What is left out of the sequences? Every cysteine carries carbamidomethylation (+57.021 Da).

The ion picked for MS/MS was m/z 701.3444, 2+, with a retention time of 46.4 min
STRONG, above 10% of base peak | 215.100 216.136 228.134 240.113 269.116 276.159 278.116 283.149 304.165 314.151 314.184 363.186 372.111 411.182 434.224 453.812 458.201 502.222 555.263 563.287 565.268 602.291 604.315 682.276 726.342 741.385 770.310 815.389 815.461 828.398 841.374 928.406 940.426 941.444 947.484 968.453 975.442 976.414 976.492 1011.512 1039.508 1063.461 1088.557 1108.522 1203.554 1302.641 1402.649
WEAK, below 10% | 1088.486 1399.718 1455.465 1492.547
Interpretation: VVDLCLHMASKE
Match confidence: secure
Mods: only the fixed ones
Elemental formula: C59H100N16O19S2
Share of listed intensity explained: 33%
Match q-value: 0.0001
Ions assigned:
* 1203.554 = y10
* 975.442 = y8
* 565.268 = y5
* 363.186 = y3
* 968.453 = b8
* 411.182 = int CLH
* 434.224 = y4
* 1302.641 = y11
* 276.159 = y2
* 1011.512 = a9
* 1039.508 = b9
* 1108.522 = b10-H2O

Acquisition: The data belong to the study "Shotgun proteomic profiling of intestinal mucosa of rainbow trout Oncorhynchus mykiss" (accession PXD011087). The sample was sourced from Oncorhynchus mykiss. Conditions of this sample: material: posterior intestinal mucosa; treatment: mock exposure (sterile tryptic soya broth); time: 3 days post exposure; extract: FASP tryptic digest. Proteins were proteolysed with trypsin. The data come from TripleTOF 5600.